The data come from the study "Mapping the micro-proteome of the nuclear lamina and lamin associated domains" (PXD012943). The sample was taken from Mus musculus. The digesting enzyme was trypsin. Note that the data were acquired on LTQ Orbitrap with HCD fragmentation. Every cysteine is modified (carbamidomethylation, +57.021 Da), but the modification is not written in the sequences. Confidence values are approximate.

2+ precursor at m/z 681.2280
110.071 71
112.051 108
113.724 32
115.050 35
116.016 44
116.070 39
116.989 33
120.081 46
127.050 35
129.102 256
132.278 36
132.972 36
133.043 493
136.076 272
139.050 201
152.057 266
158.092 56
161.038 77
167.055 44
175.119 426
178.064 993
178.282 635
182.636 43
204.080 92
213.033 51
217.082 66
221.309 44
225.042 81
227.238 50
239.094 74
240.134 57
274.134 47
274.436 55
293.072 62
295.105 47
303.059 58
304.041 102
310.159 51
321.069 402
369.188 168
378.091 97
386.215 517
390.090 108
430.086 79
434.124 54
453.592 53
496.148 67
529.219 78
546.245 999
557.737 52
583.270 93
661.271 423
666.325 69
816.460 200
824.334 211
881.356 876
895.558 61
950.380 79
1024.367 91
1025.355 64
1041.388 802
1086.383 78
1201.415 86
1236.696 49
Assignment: CCCGYDCPNR (very strong, 99%)
Chemical formula: C50H76N18O19S4 | Error: -0.2 ppm | Explained intensity: 56% | Cleavages seen: 8 of 9 | Order not shown by the fragments: P8-N9
Ion assignments:
a1 133.04
imm Y 136.08
y1-NH3 158.09
y1 175.12
a2 293.07
b2-H2O 303.06
b2 321.07
y3-NH3 369.19
internal CCG 378.09
y3 386.22
internal CGYD 496.15
y4-NH3 529.22
y4 546.25
y5 661.27
y6 824.33
y7 881.36
y8-NH3 1024.37
y8 1041.39
y9 1201.42